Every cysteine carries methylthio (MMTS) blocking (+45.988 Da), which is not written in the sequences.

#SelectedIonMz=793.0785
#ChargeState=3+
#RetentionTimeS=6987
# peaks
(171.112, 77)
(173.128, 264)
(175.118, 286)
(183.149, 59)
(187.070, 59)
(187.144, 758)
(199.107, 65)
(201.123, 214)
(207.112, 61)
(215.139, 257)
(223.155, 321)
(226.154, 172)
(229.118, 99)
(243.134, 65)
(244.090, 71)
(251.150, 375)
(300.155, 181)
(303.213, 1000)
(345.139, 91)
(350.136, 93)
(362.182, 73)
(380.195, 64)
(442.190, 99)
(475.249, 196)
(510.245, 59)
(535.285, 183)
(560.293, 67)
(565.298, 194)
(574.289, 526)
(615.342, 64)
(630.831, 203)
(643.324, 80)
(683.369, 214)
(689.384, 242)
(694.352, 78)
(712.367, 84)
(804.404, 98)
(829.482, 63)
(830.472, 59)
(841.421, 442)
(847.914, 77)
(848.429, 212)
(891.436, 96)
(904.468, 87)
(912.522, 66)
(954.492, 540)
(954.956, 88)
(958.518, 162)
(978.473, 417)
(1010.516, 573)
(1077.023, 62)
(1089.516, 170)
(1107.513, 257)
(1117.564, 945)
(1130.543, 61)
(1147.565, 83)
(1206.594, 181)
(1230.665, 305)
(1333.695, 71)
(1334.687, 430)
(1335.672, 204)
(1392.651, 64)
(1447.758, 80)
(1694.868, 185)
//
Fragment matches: 171.112 [internal-PT-CO], 175.118 [y1+], 199.107 [internal-PT], 215.139 [internal-EI-CO], 223.155 [internal-HI-CO], 226.154 [b2+], 243.134 [internal-EI], 244.090 [internal-NE], 251.150 [internal-HI], 303.213 [y2+], 345.139 [internal-TNE], 362.182 [internal-EHI-H2O], 380.195 [internal-EHI], 442.190 [internal-PTNE], 565.298 [y4+], 574.289 [b10++], 630.831 [b11++], 683.369 [b6+], 694.352 [y5+], 712.367 [b12++], 841.421 [y6+], 847.914 [y13++], 904.468 [y14++], 954.492 [y7+], 1010.516 [b9+], 1117.564 [y8+], 1130.543 [b10-NH3+], 1147.565 [b10+], 1230.665 [y9+], 1694.868 [y13+]
Plausible peptides:
1. KPTNEIPTEHIYLFEFDKR, 0.99
Formula: C110H165N27O32
Calculated mass: 2376.2114 Da
Error: +1.0 ppm
Protein: Protein-lysine N-methyltransferase EFM5 (EFM5, P53200)
Neutral mass: 2376.214 Da
Residues whose order the peaks leave open: K1-P2, T3-E5, P7-E9, F16-D17

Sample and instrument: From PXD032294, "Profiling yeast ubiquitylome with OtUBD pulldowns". This one is from Saccharomyces cerevisiae. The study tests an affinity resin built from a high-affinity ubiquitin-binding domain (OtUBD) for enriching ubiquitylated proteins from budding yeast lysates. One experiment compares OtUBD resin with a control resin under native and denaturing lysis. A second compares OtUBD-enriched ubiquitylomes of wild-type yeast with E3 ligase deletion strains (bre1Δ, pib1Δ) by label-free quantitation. Sample details: material: whole cell lysate, affinity pulldown eluate; medium: YPD; time: mid-exponential phase. Digestion was done with trypsin. Recorded on Q Exactive.